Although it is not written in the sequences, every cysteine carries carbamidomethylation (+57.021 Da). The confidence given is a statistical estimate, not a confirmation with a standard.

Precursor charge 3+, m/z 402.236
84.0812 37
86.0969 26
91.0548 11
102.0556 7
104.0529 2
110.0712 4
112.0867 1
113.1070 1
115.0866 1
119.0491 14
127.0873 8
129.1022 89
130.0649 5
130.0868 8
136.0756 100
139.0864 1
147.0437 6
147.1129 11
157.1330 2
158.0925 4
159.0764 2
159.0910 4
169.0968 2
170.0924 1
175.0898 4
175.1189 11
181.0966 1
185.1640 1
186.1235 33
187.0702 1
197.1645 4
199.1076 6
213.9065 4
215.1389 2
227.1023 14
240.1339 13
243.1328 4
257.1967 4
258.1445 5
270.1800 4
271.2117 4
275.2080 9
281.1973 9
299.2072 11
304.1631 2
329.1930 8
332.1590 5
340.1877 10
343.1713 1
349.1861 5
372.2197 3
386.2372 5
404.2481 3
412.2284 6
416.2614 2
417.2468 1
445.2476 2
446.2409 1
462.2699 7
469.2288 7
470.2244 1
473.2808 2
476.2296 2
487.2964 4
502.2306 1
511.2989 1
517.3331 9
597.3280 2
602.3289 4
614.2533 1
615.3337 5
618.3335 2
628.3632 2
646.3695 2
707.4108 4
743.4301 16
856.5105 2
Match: YGKIPELEKK (99%)
Intensity explained: 61%; Backbone bonds with an ion: 7 of 9; Source protein: Chaperone protein ClpB (clpB, N0BHX2); Precursor neutral mass: 1203.686 Da; Order taken from the database: Y1-K3
Fragment ions:
84.08,imm(K-NH3)
86.10,imm(L/I)
102.06,imm(E)
129.10,y1-H2O
130.09,y1-NH3
136.08,imm(Y)
147.11,y1
257.20,y2-H2O
275.21,y2
299.21,int GKI
332.16,b3-NH3
340.19,int IPE
349.19,b3
372.22,y6(2+)
386.24,y3-H2O
404.25,y3
445.25,b4-NH3
462.27,b4
469.23,int PELE
517.33,y4
628.36,y5-H2O
646.37,y5
743.43,y6
856.51,y7

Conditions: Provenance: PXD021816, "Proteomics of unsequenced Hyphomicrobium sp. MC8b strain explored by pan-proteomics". The sample material stems from Hyphomicrobium sp. MC8b. Experimental condition: strain: MC8b; material: cells; medium: mineral minimal medium; time: exponential phase; genome: PRJEB40967. Cleaved with trypsin. MS used: Q Exactive HF.